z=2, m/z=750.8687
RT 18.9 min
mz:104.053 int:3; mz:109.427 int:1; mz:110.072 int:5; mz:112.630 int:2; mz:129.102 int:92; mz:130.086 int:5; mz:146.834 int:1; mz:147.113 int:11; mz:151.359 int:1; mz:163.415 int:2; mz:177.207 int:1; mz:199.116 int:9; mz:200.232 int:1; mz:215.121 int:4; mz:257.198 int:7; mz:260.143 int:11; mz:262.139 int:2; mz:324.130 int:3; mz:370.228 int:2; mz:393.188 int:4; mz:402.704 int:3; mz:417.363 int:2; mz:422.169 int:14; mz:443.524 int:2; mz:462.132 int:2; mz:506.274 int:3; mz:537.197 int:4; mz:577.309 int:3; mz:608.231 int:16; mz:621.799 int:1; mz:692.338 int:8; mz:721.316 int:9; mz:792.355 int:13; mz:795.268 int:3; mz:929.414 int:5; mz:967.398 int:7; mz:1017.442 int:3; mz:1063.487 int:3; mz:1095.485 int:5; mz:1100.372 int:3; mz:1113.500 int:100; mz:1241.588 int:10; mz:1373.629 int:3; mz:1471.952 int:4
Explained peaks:
104.05	imm M
110.07	imm H
129.10	y(1)-18
130.09	y(1)-17
147.11	y(1)
257.20	int. KK
260.14	b(2)
262.14	y(2)
370.23	b(3)-18
393.19	int. PSHA
422.17	y(3)
462.13	int. ADC(+57.02)D
506.27	int. PSHAI
537.20	y(4)
577.31	int. PSHAIA
608.23	y(5)
721.32	y(6)
792.36	y(7)
929.41	y(8)
1095.49	y(10)-18
1113.50	y(10)
1241.59	y(11)
Likeliest peptide: MKKPSHAIADC(+57.02)DK [99%]
Mods: carbamidomethylation on C11
Chemical formula: C62H105N19O20S2
Explained intensity: 82%
Source protein: Putative heat shock protein 70 (Hsp70)-interacting protein (G4VJJ1)
Location: 148-160
Residues whose order the peaks leave open: M1-K2, P4-S5

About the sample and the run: The sample originates from Schistosoma mansoni. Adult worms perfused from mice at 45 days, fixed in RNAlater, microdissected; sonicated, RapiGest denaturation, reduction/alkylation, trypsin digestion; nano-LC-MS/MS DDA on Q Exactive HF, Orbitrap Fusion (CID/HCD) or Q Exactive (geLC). Sample conditions: material: esophageal fragment; time: adult, 45 days after mouse infection. Enzyme used for proteolysis: trypsin.